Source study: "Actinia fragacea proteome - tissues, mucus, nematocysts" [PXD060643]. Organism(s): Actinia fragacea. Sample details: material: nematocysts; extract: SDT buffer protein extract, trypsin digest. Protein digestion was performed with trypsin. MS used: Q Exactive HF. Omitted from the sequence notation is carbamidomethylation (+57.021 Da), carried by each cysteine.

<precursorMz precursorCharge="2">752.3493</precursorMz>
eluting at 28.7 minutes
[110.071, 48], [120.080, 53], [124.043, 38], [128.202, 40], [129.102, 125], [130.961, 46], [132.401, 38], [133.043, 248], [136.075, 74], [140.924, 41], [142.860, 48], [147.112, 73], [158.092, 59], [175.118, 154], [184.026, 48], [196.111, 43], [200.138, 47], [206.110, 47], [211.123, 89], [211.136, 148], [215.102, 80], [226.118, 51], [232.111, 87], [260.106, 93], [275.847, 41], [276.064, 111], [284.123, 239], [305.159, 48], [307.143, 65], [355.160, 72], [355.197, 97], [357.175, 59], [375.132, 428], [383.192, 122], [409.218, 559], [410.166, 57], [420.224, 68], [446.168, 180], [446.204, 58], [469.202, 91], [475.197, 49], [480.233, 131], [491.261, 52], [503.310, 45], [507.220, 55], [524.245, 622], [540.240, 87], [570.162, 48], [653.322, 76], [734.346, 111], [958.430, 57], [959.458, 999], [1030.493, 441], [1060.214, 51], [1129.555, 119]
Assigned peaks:
147.11,y1
307.14,y2
420.22,y3
491.26,y4
734.35,y6
959.46,y8
480.23,y8++
1030.49,y9
1129.56,y10
215.10,b2
375.13,b3
129.10,y1-H2O
446.17,internal-DCVA
469.20,internal-PQNE
540.24,internal-PQNEA
653.32,internal-PQNEAL
133.04,C(cam) immonium
Rank 1: VDCVAPQNEALCK
Confidence: confident
Close rivals: none
PTMs: only the fixed ones; Elemental formula: C61H102N18O22S2; Monoisotopic mass: 1502.6857 Da; Explained intensity: 48%; Cleavages seen: 9 of 12; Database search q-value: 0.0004; Protein: Protein disulfide-isomerase (LOC116299976, A0A6P8I7L6); Protein positions: 77-89; Order not shown by the fragments: V1-D2, P6-Q7, N8-E9